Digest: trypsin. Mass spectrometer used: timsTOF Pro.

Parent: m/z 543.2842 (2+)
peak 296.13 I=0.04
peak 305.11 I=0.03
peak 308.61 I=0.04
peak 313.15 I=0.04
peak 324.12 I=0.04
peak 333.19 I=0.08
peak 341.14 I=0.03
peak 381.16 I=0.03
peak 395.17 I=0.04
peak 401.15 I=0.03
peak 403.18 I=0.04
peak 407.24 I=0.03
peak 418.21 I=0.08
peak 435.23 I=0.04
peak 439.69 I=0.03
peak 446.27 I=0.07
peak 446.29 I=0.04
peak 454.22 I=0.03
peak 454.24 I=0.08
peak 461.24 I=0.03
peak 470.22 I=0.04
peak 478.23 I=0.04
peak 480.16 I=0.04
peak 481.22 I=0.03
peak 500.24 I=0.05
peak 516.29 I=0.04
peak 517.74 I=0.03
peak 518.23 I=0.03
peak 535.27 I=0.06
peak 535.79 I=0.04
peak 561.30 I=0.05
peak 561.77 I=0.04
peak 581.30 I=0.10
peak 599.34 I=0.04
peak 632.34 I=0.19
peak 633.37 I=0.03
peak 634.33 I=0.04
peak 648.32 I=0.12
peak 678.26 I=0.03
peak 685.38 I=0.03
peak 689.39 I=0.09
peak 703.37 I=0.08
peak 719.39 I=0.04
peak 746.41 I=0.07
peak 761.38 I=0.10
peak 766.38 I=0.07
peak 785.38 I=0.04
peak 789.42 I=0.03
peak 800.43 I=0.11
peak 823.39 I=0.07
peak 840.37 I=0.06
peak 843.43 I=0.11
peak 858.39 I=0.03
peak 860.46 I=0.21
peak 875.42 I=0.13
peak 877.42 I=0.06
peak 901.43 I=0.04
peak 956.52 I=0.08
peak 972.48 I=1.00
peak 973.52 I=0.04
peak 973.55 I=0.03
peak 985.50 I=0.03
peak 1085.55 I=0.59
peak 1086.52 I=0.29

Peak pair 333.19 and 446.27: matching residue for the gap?
The residue matching the gap of 113.08 is leucine or isoleucine (L/I), residue mass 113.08.

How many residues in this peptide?
Number of residues: 10.

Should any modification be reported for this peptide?
No modification to report.

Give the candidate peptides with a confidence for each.
#1 LPNEADLSAR (secure, 99%)

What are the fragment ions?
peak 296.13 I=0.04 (unassigned)
peak 305.11 I=0.03 (unassigned)
peak 308.61 I=0.04 (unassigned)
peak 313.15 I=0.04 (unassigned)
peak 324.12 I=0.04 (unassigned)
peak 333.19 I=0.08 (y3)
peak 341.14 I=0.03 (unassigned)
peak 381.16 I=0.03 (unassigned)
peak 395.17 I=0.04 (unassigned)
peak 401.15 I=0.03 (unassigned)
peak 403.18 I=0.04 (unassigned)
peak 407.24 I=0.03 (unassigned)
peak 418.21 I=0.08 (unassigned)
peak 435.23 I=0.04 (unassigned)
peak 439.69 I=0.03 (unassigned)
peak 446.27 I=0.07 (y4)
peak 446.29 I=0.04 (unassigned)
peak 454.22 I=0.03 (unassigned)
peak 454.24 I=0.08 (b4)
peak 461.24 I=0.03 (unassigned)
peak 470.22 I=0.04 (unassigned)
peak 478.23 I=0.04 (y9-NH3++)
peak 480.16 I=0.04 (unassigned)
peak 481.22 I=0.03 (unassigned)
peak 500.24 I=0.05 (unassigned)
peak 516.29 I=0.04 (unassigned)
peak 517.74 I=0.03 (unassigned)
peak 518.23 I=0.03 (unassigned)
peak 535.27 I=0.06 (unassigned)
peak 535.79 I=0.04 (unassigned)
peak 561.30 I=0.05 (y5)
peak 561.77 I=0.04 (unassigned)
peak 581.30 I=0.10 (unassigned)
peak 599.34 I=0.04 (unassigned)
peak 632.34 I=0.19 (y6)
peak 633.37 I=0.03 (unassigned)
peak 634.33 I=0.04 (unassigned)
peak 648.32 I=0.12 (unassigned)
peak 678.26 I=0.03 (unassigned)
peak 685.38 I=0.03 (unassigned)
peak 689.39 I=0.09 (unassigned)
peak 703.37 I=0.08 (unassigned)
peak 719.39 I=0.04 (unassigned)
peak 746.41 I=0.07 (unassigned)
peak 761.38 I=0.10 (y7)
peak 766.38 I=0.07 (unassigned)
peak 785.38 I=0.04 (unassigned)
peak 789.42 I=0.03 (unassigned)
peak 800.43 I=0.11 (unassigned)
peak 823.39 I=0.07 (b8-NH3)
peak 840.37 I=0.06 (unassigned)
peak 843.43 I=0.11 (unassigned)
peak 858.39 I=0.03 (y8-NH3)
peak 860.46 I=0.21 (unassigned)
peak 875.42 I=0.13 (y8)
peak 877.42 I=0.06 (unassigned)
peak 901.43 I=0.04 (unassigned)
peak 956.52 I=0.08 (unassigned)
peak 972.48 I=1.00 (y9)
peak 973.52 I=0.04 (unassigned)
peak 973.55 I=0.03 (unassigned)
peak 985.50 I=0.03 (unassigned)
peak 1085.55 I=0.59 (precursor)
peak 1086.52 I=0.29 (unassigned)